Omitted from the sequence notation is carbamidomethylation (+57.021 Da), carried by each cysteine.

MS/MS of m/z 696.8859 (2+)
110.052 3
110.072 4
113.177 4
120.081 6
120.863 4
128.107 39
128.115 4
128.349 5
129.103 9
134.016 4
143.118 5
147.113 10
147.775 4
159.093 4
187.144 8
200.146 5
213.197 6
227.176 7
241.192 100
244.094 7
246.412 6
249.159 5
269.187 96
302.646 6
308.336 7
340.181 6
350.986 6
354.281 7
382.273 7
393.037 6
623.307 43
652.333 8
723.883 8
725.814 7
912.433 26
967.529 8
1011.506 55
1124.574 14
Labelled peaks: 147.11 -> y1, 623.31 -> y5, 912.43 -> y8, 1011.51 -> y9, 1124.57 -> y10, 269.19 -> b2, 382.27 -> b3, 129.10 -> y1-H2O, 128.11 -> a1, 241.19 -> a2, 354.28 -> a3, 227.18 -> internal LI
Proposed peptide: [Acetyl]-LLIVSTTPYSEK 0.90
Chemical formula: C64H105N13O21 | Protein match: RuvB-like 2 (RUVBL2, Q9Y230) | Organism: Homo sapiens | Precursor neutral mass: 1391.757 Da | Order taken from the database: L1-L2, S5-T7, P8-E11

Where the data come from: The sample derives from Homo sapiens. The protein sample was treated with trypsin for digestion. How were the ions fragmented? By HCD.